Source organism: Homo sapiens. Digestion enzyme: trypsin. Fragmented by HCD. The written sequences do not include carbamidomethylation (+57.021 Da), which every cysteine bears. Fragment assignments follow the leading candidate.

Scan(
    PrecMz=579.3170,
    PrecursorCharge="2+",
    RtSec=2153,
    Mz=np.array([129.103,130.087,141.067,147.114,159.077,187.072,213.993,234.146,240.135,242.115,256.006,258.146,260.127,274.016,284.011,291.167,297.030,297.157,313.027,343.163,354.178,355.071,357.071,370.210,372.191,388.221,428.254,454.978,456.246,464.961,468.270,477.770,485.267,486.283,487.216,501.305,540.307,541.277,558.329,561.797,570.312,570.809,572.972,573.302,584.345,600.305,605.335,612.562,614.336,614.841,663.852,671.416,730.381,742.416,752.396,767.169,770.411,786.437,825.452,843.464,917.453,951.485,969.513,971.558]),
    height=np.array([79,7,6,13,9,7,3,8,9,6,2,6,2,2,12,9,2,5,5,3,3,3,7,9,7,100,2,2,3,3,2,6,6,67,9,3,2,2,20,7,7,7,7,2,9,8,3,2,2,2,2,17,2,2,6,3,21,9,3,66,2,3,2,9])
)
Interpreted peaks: 147.114 -> y1 | 234.146 -> y2 | 291.167 -> y3 | 388.221 -> y4 | 501.305 -> y5 | 558.329 -> y6 | 671.416 -> y7 | 786.437 -> y8 | 843.464 -> y9 | 971.558 -> y10 | 486.283 -> y10 2+ | 187.072 -> b2 | 372.191 -> b4 | 487.216 -> b5 | 600.305 -> b6 | 770.411 -> b8 | 129.103 -> y1-H2O | 130.087 -> y1-NH3 | 370.210 -> y4-H2O | 825.452 -> y9-H2O | 477.770 -> y10-NH3 2+ | 297.157 -> b3-H2O | 354.178 -> b4-H2O | 752.396 -> b8-H2O | 159.077 -> a2 | 742.416 -> a8 | 570.312 -> precursor-H2O 2+ | 570.809 -> precursor-NH3 2+ | 240.135 -> internal-EK-H2O | 242.115 -> internal-PGS | 258.146 -> internal-EK | 343.163 -> internal-GDLG
Likeliest peptide: GEKGDLGLPGSK [0.99]
Mods: none | Calculated mass: 1156.6088 Da | Precursor error: +9.2 ppm | Bond coverage: 10 of 11 | Protein: Macrophage receptor MARCO (MARCO, Q9UEW3) | Position in protein: 247-258